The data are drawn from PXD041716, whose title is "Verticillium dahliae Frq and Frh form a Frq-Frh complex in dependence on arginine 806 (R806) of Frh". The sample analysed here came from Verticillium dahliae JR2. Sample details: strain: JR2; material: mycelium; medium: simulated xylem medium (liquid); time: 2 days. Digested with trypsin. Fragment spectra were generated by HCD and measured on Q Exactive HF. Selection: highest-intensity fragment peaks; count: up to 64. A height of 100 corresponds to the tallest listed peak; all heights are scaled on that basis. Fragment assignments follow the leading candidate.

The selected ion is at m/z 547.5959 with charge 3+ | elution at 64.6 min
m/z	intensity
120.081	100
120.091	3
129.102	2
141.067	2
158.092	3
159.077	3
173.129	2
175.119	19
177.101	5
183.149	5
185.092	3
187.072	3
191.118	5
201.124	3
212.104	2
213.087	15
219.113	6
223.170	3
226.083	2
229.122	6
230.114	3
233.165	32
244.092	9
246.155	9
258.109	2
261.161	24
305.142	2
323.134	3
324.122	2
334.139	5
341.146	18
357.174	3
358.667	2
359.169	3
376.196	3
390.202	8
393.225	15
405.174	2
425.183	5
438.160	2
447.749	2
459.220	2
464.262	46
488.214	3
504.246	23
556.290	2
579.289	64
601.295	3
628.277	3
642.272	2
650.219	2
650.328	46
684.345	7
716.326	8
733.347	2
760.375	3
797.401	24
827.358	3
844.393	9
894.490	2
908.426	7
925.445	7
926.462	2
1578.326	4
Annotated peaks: 175.119 = y1, 246.155 = y2, 393.225 = y3, 464.262 = y4, 579.289 = y5, 650.328 = y6, 797.401 = y7, 925.445 = y8, 261.161 = b2, 390.202 = b3, 504.246 = b4, 601.295 = b5, 716.326 = b6, 844.393 = b7, 158.092 = y1-NH3, 376.196 = y3-NH3, 908.426 = y8-NH3, 827.358 = b7-NH3, 233.165 = a2, 159.077 = internal AD-CO, 185.092 = internal PD-CO, 187.072 = internal AD, 191.118 = internal FA-CO, 212.104 = internal NP, 213.087 = internal PD, 219.113 = internal FA, 226.083 = internal EN-H2O, 244.092 = internal EN, 258.109 = internal ADA, 323.134 = internal ENP-H2O, 334.139 = internal FAD, 341.146 = internal ENP, 405.174 = internal FADA, 488.214 = internal PDQF, 120.081 = imm. F
Sequences that fit:
#1 FLENPDQFADAFAR (99%)
Monoisotopic mass: 1639.7631 Da | Share of listed intensity explained: 86% | Bonds covered: 12 of 13 | Protein: Catalase-peroxidase (katG, A0A2J8CR15) | Organism: Verticillium dahliae | Precursor neutral mass: 1639.766 Da | Order taken from the database: F1-L2